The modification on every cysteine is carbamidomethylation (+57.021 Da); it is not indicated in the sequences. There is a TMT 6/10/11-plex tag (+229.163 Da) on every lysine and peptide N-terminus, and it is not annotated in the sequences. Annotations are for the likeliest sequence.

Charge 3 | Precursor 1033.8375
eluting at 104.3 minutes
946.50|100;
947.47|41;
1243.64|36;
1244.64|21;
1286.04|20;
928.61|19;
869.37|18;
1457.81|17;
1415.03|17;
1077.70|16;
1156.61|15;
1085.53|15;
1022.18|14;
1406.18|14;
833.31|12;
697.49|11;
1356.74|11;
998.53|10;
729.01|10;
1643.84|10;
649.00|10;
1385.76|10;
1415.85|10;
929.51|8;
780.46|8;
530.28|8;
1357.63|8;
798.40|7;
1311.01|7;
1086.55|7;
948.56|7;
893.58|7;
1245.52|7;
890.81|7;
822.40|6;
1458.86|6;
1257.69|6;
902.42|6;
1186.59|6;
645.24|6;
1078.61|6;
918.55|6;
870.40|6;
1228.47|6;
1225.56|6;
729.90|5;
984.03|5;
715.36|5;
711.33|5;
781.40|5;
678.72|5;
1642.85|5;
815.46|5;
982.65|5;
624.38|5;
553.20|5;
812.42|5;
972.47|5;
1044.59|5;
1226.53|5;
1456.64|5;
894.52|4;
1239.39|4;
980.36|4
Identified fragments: 553.20: y5 | 624.38: y6 | 711.33: y7 | 812.42: y8 | 869.37: y9 | 998.53: y10 | 1085.53: y11 | 1186.59: y12 | 1243.64: y13 | 1356.74: y14 | 1457.81: y15 | 1643.84: y17 | 822.40: y17^2+ | 893.58: y19^2+ | 972.47: y21^2+ | 649.00: y21^3+ | 1077.70: y23^2+ | 1286.04: y27^2+ | 530.28: b3 | 645.24: b4 | 833.31: b6 | 946.50: b7 | 1156.61: b9 | 1257.69: b10 | 1385.76: b12 | 1642.85: b15 | 1415.03: b28^2+ | 1225.56: y13-18 | 715.36: b5-17 | 815.46: b6-18 | 918.55: a7 | 870.40: y9 iso1 | 947.47: b7 iso1 | 1086.55: y11 iso1 | 1226.53: y13-18 iso1 | 1244.64: y13 iso1 | 1357.63: y14 iso1 | 1458.86: y15 iso1
Best match: ANDDSTIPLTGAAGETLGTSEGTSAGSHPR
Confidence: 99%
Not ruled out: none in contention
PTMs: only the fixed ones; Calculated monoisotopic mass: 3098.4955 Da; Precursor mass error: -1.6 ppm; Explained intensity: 72%; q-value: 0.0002; From protein: Sodium-dependent phosphate transporter 2 (SLC20A2, Q08357); Organism: Homo sapiens; Precursor neutral mass: 3098.491 Da; Residues whose order the peaks leave open: A1-D3, S5-T6, P8-L9, G14-E15, G26-H28, P29-R30

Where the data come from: Species of origin: Homo sapiens. On-bead tryptic digestion of proximity-labeled proteins, TMT 11-plex labeling, high-pH reversed-phase fractionation into eight fractions; nanoLC C18 50 cm, Orbitrap Fusion with multinotch SPS-MS3 quantitation. Protease for the digest: trypsin. Instrument used: Orbitrap Fusion. Fragmentation used: CID. Low-resolution MS/MS; allow 0.5 m/z on fragment masses.